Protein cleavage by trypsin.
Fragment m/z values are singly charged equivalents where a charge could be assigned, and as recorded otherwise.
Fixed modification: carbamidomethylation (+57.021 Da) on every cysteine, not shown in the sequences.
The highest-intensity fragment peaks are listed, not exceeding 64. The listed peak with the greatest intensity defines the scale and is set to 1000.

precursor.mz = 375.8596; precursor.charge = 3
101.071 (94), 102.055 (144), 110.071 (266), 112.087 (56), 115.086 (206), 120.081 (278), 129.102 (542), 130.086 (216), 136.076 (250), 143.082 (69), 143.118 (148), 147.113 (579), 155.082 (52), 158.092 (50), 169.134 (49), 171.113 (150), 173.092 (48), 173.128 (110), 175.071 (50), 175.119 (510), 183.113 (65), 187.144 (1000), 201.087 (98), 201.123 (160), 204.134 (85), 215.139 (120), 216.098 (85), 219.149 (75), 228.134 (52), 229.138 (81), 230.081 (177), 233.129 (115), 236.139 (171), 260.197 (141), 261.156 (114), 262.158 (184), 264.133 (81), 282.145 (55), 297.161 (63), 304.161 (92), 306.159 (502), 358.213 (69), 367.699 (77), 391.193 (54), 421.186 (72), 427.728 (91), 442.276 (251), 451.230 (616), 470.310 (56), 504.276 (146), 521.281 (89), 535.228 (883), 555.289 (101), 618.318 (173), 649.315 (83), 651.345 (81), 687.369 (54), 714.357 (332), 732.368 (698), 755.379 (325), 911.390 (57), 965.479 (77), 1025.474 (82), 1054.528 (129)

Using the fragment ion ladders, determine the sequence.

The precursor ion (m/z 375.8596, charge 3+) has a neutral mass of 1124.557 Da.

y ions: C-terminus first, starting mass water plus a proton (19.018):
y1 175.119: +156.101 = R
y2 304.161: +129.042 = E
y3 391.193: +87.032 = S
y4 504.276: +113.083 = L/I
y5 618.318: +114.042 = N
y6 755.379: +137.061 = H
y(n) 1054.528: +299.149 = a gap that may be L/I + W (this step gives no order)
From the last y ion to the intact peptide (MH+): 71.04 = A

Putting the steps together: A[299.149]HNLSER. This is not a full sequence. I and L are not distinguished.

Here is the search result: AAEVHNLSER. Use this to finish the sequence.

299.149 Da is AEV, whose residues add up to 299.148.
Peptide mass: 1124.557 Da (calculated).

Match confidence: very high, 99%
Matched peaks: y1 (175.119), y2 (304.161), y3 (391.193), y4 (504.276), y5 (618.318), y6 (755.379), y7^2 (427.728), y9 (1054.528), b2 (143.082), y1-NH3 (158.092), y8-H2O (965.479), a2 (115.086), imm E (102.055), imm H (110.071), imm R-NH3 (112.087)